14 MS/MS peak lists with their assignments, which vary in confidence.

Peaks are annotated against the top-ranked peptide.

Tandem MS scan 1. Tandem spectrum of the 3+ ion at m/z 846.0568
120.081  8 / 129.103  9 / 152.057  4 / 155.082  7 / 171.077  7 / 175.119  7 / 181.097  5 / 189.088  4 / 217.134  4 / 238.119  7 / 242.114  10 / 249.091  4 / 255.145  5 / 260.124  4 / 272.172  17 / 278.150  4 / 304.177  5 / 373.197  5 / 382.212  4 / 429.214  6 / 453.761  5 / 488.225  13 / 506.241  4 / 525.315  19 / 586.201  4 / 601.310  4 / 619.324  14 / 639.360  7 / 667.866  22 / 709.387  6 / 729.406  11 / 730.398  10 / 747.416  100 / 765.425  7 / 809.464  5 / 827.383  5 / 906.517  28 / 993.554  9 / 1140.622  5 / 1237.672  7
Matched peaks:
mz,ion
175.119,y1 +R
272.172,y2 +P
525.315,y5 +PGV
639.360,y6 +N
809.464,y8 +GL
906.517,y9 +P
453.761,y9++
993.554,y10 +S
1140.622,y11 +F
1237.672,y12 +P
667.866,y13++ +P
189.088,b2 +TS
260.124,b3 +A
255.145,y2-NH3
709.387,y14-H3PO4++
171.077,b2-H2O
242.114,b3-H2O
155.082,int. PG
249.091,int. TM(+15.99)
382.212,int. PGLN
429.214,int. PPFS
120.081,immonium F
Matches: {"TSAATM(+15.99)SSNPGT(+79.97)PPFSPGLNPGVPR": "80%", "TSAATM(+15.99)SS(+79.97)NPGTPPFSPGLNPGVPR": "5%", "TSAATM(+15.99)S(+79.97)SNPGTPPFSPGLNPGVPR": "5%"}

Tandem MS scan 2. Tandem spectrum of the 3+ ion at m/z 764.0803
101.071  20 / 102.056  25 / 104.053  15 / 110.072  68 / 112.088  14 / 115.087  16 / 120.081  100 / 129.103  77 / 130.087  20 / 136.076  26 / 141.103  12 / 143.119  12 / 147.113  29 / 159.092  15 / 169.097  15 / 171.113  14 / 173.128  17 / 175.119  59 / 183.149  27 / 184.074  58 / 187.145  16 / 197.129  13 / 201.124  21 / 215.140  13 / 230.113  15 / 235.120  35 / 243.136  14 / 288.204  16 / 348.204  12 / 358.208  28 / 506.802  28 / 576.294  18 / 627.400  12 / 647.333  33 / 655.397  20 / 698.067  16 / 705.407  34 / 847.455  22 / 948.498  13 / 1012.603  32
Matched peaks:
mz,ion
147.113,y1 +K
358.208,y3 +PN
705.407,y6 +PHL
1012.603,y9 +PPI
506.802,y9++
129.103,y1-H2O
130.087,y1-NH3
348.204,int. IPH
655.397,int. PPIPHL
101.071,immonium Q
102.056,immonium E
110.072,immonium H
112.088,immonium R-NH3
Matches: {"RKQS(+79.97)ITELELPPIPHLPNK": "35%", "RKQSIT(+79.97)ELELPPIPHLPNK": "25%", "anything else": "40%"}

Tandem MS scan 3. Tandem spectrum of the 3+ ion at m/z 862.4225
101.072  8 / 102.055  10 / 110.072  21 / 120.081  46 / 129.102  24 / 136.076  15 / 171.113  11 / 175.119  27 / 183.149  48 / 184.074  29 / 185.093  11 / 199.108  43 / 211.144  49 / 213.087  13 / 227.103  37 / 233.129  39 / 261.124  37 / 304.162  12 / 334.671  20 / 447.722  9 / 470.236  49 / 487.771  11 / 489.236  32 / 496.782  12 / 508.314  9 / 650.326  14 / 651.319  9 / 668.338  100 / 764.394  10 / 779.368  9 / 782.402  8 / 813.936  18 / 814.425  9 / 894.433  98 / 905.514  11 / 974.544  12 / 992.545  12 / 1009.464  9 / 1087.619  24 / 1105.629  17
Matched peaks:
mz,ion
175.119,y1 +R
304.162,y2 +E
211.144,b2 +PL
905.514,b8
992.545,b9 +S
496.782,b9++
1105.629,b10 +L
470.236,y4-H3PO4
668.338,y6-H3PO4
334.671,y6-H3PO4++
894.433,y8-H3PO4
447.722,y8-H3PO4++
1009.464,y9-H3PO4
508.314,b5-H2O
974.544,b9-H2O
487.771,b9-H2O++
1087.619,b10-H2O
183.149,a2
171.113,int. PT-CO
185.093,int. DP-CO
199.108,int. PT
213.087,int. DP
227.103,int. PE
233.129,int. PY-CO
261.124,int. PY
489.236,int. PYID
102.055,immonium E
110.072,immonium H
136.076,immonium Y
Matches: {"PLITTIHESLPYIDPEPTPS(+79.97)ER": "75%", "PLITTIHESLPYIDPEPT(+79.97)PSER": "15%"}

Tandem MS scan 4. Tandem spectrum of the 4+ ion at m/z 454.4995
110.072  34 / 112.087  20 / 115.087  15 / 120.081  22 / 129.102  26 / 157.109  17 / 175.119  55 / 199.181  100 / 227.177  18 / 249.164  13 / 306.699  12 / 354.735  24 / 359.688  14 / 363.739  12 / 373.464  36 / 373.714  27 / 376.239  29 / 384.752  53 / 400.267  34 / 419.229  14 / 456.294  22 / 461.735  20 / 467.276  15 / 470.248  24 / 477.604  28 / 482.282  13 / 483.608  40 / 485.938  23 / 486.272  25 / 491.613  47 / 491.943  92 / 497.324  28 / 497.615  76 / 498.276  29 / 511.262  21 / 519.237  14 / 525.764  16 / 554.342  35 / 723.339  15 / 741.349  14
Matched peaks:
mz,ion
175.119,y1 +R
456.294,y4 +PLA
306.699,y5++ +R
384.752,y6++ +R
227.177,b2 +IL
157.109,y1-H2O
376.239,y6-NH3++
482.282,y8-NH3++
199.181,a2
112.087,immonium R-NH3
Matches: {"ILPTRSS(+79.97)PDRRPLAR": "50%", "ILPTRS(+79.97)SPDRRPLAR": "25%", "ILPT(+79.97)RSSPDRRPLAR": "15%"}

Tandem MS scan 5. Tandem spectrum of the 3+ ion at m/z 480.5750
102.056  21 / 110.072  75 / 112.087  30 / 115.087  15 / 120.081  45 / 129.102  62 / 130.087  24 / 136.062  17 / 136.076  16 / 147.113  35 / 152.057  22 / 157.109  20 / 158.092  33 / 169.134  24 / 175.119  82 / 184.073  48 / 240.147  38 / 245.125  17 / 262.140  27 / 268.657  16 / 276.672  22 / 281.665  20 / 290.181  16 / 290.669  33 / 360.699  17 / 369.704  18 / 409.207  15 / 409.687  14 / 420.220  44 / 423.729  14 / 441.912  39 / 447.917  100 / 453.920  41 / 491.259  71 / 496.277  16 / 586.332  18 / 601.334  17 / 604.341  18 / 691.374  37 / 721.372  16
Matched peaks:
mz,ion
175.119,y1 +R
420.220,y4 +SAS
491.259,y5 +A
604.341,y6 +I
691.374,y7 +S
157.109,b2++ +RR
158.092,y1-NH3
245.125,y2-NH3
586.332,y6-H2O
240.147,b4-H3PO4++
290.669,b5-H3PO4++
369.704,b7-H3PO4++
409.687,b7-H2O++
447.917,p-H3PO4+++
112.087,immonium R-NH3
Matches: {"RRPS(+79.97)TASIASASR": "90%", "RRPST(+79.97)ASIASASR": "10%"}
Molecular formula: C54H99N22O22P | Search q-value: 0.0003 | Residues whose order the peaks leave open: P3-A6, S10-S12

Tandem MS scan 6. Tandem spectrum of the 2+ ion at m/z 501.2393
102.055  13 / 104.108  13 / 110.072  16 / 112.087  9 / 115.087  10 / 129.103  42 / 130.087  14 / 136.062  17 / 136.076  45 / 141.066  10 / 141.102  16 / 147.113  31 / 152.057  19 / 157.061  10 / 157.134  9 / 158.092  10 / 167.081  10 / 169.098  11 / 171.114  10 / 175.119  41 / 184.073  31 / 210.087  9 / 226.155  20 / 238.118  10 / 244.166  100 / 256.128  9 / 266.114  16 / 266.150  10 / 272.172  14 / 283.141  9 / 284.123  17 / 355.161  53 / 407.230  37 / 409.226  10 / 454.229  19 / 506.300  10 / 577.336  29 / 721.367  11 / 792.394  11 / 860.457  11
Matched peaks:
mz,ion
147.113,y1 +K
244.166,y2 +P
407.230,y3 +Y
506.300,y4 +V
577.336,y5 +A
129.103,y1-H2O
130.087,y1-NH3
226.155,y2-H2O
141.066,b2-H3PO4
136.076,immonium Y
Matches: {"AS(+79.97)SVAVYPK": "75%", "ASS(+79.97)VAVYPK": "25%"}

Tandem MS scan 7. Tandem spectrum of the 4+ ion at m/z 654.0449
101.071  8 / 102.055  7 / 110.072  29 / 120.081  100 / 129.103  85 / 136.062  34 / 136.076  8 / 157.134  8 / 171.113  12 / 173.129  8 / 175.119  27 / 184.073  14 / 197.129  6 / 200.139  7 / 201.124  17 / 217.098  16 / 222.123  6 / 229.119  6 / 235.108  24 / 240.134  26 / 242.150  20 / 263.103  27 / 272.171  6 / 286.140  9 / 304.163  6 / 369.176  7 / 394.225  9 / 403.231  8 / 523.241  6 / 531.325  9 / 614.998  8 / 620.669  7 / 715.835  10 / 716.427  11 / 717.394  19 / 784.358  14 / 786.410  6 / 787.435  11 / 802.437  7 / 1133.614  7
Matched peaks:
mz,ion
175.119,y1 +R
304.163,y2 +E
403.231,y3 +V
531.325,y4 +K
787.435,y7 +AGQ
394.225,y7++
784.358,y22+++
263.103,b2 +FD
715.835,y14-H3PO4++
235.108,a2
171.113,int. LG
173.129,int. SL-CO
201.124,int. SL
229.119,int. DL
242.150,int. LGA
286.140,int. DLG
101.071,immonium Q
102.055,immonium E
110.072,immonium H
120.081,immonium F
Matches: {"FDLGALMSLHGESGS(+79.97)DEAGQKVER": "45%", "FDLGALMSLHGES(+79.97)GSDEAGQKVER": "45%"}

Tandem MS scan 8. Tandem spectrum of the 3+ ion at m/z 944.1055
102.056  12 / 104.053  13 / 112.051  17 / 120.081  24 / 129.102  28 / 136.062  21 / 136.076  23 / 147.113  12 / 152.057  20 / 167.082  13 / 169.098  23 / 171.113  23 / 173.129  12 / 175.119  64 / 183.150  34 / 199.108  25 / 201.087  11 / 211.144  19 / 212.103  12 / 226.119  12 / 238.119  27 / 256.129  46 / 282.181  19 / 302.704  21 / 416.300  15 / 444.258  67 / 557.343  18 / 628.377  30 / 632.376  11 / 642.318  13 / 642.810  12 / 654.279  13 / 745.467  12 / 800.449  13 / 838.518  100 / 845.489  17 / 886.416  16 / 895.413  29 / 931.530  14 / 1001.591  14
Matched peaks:
mz,ion
175.119,y1 +R
444.258,y4 +PAT
557.343,y5 +L
628.377,y6 +A
838.518,y8 +PI
1001.591,y9 +Y
886.416,b9
169.098,b2-H2O
256.129,b3-H2O
171.113,int. PT-CO
183.150,int. IP-CO
199.108,int. PT
211.144,int. IP
212.103,int. PN
282.181,int. PIA
136.076,immonium Y
Matches: {"VSSIPNSNSAT(+79.97)PAAS(+79.97)PTSYPIALPATR": "20%", "VS(+79.97)SIPNSNSATPAAS(+79.97)PTSYPIALPATR": "10%", "VSSIPNSNSATPAAS(+79.97)PTS(+79.97)YPIALPATR": "10%", "anything else": "60%"}

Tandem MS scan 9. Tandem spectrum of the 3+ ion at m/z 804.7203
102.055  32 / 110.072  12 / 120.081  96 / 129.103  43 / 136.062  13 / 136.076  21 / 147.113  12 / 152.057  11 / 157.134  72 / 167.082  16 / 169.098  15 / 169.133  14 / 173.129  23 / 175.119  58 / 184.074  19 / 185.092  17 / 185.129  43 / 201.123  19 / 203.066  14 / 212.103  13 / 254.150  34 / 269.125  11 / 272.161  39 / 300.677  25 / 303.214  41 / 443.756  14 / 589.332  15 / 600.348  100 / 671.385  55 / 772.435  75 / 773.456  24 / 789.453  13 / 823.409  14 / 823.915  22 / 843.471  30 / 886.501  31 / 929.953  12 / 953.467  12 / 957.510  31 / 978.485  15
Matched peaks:
mz,ion
175.119,y1 +R
303.214,y2 +K
600.348,y5 +PAE
300.677,y5++
671.385,y6 +A
772.435,y7 +T
843.471,y8 +A
957.510,y9 +N
185.129,b2 +AL
272.161,b3 +S
886.501,b10
443.756,b10++
929.953,y19-H3PO4++
254.150,b3-H2O
157.134,a2
169.098,int. AP
173.129,int. LS-CO
201.123,int. LS
102.055,immonium E
Matches: {"ALSLASTKGGSS(+79.97)DAENATAPAEKR": "45%", "ALSLASTKGGS(+79.97)SDAENATAPAEKR": "30%", "ALSLAS(+79.97)TKGGSSDAENATAPAEKR": "10%", "anything else": "15%"}

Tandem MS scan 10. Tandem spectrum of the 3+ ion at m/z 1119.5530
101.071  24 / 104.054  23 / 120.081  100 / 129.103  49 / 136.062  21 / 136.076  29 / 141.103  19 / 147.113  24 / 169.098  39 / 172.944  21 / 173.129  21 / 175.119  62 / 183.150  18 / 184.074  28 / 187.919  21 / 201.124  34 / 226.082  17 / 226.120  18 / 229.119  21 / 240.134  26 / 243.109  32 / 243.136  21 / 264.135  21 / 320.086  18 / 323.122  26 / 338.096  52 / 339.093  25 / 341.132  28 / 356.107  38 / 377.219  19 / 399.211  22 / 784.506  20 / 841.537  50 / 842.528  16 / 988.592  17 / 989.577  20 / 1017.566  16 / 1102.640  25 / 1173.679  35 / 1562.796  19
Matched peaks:
mz,ion
175.119,y1 +R
784.506,y7
841.537,y8 +G
988.592,y9 +F
1102.640,y10 +N
1173.679,y11 +A
1562.796,y14 +EEM
243.109,b2 +QN
226.082,b2-NH3
101.071,a1
104.054,immonium M
120.081,immonium F
Matches: {"QNPPS(+79.97)LSSTVTTGMSLIEEMANFGGPTLLKR": "20%", "QNPPSLS(+79.97)STVTTGMSLIEEMANFGGPTLLKR": "20%", "QNPPSLSSTVTTGMS(+79.97)LIEEMANFGGPTLLKR": "15%", "QNPPSLSS(+79.97)TVTTGMSLIEEMANFGGPTLLKR": "15%", "anything else": "30%"}

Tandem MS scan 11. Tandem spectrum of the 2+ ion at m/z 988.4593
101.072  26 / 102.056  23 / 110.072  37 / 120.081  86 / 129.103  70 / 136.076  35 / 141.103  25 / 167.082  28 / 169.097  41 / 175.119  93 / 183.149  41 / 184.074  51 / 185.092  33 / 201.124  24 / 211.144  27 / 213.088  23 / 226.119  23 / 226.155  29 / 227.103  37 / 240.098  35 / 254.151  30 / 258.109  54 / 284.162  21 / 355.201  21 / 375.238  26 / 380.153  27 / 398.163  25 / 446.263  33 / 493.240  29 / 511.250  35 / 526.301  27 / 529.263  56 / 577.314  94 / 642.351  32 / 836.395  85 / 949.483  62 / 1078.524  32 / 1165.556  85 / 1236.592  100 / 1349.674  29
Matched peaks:
mz,ion
175.119,y1 +R
375.238,y3 +SI
577.314,y5 +AM
836.395,y8 +GSD
949.483,y9 +L
1078.524,y10 +E
1165.556,y11 +S
1236.592,y12 +A
1349.674,y13 +L
258.109,b3-H2O
529.263,b6-H3PO4
642.351,b7-H3PO4
201.124,int. SI
102.056,immonium E
Matches: {"SSTLS(+79.97)ALASELGSDAMSIR": "55%", "S(+79.97)STLSALASELGSDAMSIR": "20%", "SST(+79.97)LSALASELGSDAMSIR": "15%", "SS(+79.97)TLSALASELGSDAMSIR": "5%"}

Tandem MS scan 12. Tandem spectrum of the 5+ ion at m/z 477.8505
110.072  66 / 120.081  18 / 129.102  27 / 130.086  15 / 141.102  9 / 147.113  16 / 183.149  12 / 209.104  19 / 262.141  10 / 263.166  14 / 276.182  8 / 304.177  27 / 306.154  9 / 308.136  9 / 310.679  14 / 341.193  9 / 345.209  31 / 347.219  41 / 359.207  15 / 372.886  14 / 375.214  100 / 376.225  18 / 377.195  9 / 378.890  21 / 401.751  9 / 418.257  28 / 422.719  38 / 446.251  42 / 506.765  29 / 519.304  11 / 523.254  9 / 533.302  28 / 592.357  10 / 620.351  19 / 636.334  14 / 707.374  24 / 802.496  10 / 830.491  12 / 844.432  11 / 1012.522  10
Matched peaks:
mz,ion
147.113,y1 +K
262.141,y2 +D
523.254,y4 +FN
636.334,y5 +L
707.374,y6 +A
844.432,y7 +H
422.719,y7++
1012.522,y9 +PA
506.765,y9++
304.177,b2 +RF
375.214,b3 +A
446.251,b4 +A
129.102,y1-H2O
130.086,y1-NH3
533.302,b10-H3PO4++
276.182,a2
347.219,a3
418.257,a4
209.104,int. AH
306.154,int. PAH
341.193,int. PSR
377.195,int. PAHA
110.072,immonium H
120.081,immonium F
Matches: {"RFAAPSRPLS(+79.97)PLPAHALFNDK": "80%", "RFAAPS(+79.97)RPLSPLPAHALFNDK": "20%"}

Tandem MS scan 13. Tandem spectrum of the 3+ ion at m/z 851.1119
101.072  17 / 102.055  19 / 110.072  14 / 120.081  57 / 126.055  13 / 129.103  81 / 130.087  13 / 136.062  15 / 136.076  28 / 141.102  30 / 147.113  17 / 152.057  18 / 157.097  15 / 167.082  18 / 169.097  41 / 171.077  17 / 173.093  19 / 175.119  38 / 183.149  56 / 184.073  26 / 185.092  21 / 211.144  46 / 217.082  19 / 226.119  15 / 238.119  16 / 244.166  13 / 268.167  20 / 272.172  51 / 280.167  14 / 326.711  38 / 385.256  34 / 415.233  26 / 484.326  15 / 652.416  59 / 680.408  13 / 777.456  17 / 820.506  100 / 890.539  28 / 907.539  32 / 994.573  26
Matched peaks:
mz,ion
175.119,y1 +R
272.172,y2 +P
385.256,y3 +I
484.326,y4 +V
652.416,y6 +PA
326.711,y6++
820.506,y8 +PA
907.539,y9 +S
994.573,y10 +S
211.144,b2 +IP
890.539,b9
183.149,a2
141.102,int. AP-CO
157.097,int. PS-CO
167.082,int. PS-H2O
169.097,int. AP
185.092,int. PS
268.167,int. PAV
Matches: {"IPPPLSTIAPSTSNT(+79.97)SSPAPAVIPR": "30%", "IPPPLSTIAPSTS(+79.97)NTSSPAPAVIPR": "25%", "IPPPLSTIAPS(+79.97)TSNTSSPAPAVIPR": "20%", "IPPPLSTIAPST(+79.97)SNTSSPAPAVIPR": "10%", "anything else": "15%"}

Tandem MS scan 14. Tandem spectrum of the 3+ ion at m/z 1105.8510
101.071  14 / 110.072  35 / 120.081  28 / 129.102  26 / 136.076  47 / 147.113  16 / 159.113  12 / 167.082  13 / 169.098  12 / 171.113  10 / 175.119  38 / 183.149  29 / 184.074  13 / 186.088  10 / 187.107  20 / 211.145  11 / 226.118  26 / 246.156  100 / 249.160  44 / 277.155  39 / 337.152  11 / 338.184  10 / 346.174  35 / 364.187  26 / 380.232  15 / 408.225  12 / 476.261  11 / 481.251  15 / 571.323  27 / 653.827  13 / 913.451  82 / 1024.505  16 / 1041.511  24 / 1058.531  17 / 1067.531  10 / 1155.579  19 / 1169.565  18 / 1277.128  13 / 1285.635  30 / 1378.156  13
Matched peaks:
mz,ion
175.119,y1 +R
246.156,y2 +A
913.451,y8
1041.511,y9 +Q
1169.565,y10 +Q
277.155,b2 +IY
364.187,b3 +S
1155.579,y21-H3PO4++
1285.635,y23-H3PO4++
346.174,b3-H2O
249.160,a2
159.113,int. SV-CO
169.098,int. PA
186.088,int. GQ
187.107,int. SV
226.118,int. QP
101.071,immonium Q
110.072,immonium H
136.076,immonium Y
Matches: {"IYSVGQPYPPRLS(+79.97)PDTSAHQQPAQQQDAR": "60%", "IYSVGQPYPPRLSPDTS(+79.97)AHQQPAQQQDAR": "15%", "IYSVGQPYPPRLSPDT(+79.97)SAHQQPAQQQDAR": "10%"}

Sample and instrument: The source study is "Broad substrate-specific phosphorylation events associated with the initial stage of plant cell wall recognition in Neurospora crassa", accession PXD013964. Source species: Neurospora crassa. Protease for the digest: trypsin. Which instrument? Q Exactive.